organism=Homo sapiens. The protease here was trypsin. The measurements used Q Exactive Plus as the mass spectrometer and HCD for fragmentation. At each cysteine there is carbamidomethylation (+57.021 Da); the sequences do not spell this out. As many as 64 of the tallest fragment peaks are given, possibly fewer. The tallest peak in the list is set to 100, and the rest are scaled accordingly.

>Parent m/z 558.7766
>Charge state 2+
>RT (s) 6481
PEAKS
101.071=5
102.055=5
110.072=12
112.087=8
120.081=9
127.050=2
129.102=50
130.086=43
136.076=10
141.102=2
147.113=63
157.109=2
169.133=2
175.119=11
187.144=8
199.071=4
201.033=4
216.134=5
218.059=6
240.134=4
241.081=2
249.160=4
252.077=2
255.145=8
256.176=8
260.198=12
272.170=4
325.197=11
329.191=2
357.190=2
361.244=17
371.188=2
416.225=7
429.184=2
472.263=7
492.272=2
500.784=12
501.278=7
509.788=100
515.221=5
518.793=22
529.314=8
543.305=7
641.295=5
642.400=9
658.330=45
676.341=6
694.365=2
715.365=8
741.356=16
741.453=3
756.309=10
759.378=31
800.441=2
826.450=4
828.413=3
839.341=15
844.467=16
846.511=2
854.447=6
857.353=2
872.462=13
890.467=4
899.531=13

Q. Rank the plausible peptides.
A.
* RVS[Phospho]FADTIK (confidence 99%)

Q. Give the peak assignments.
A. 147.11 (y1), 260.20 (y2), 361.24 (y3), 256.18 (b2), 756.31 (b6), 857.35 (b7), 429.18 (b7++), 129.10 (y1-H2O), 130.09 (y1-NH3), 325.20 (b3-H3PO4), 472.26 (b4-H3PO4), 543.31 (b5-H3PO4), 658.33 (b6-H3PO4), 759.38 (b7-H3PO4), 839.34 (b7-H2O), 872.46 (b8-H3PO4), 509.79 (precursor-H3PO4++), 112.09 (imm. R-NH3), 120.08 (imm. F)

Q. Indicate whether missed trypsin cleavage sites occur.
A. Cleavage was missed after R1, for a total of 1.

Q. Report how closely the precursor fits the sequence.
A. Using the theoretical m/z of 558.7761, one obtains an error of +0.9 ppm.

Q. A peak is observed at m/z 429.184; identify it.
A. That peak, m/z 429.184, is b7++: the first 7 residues (RVSFADT), charge 2+.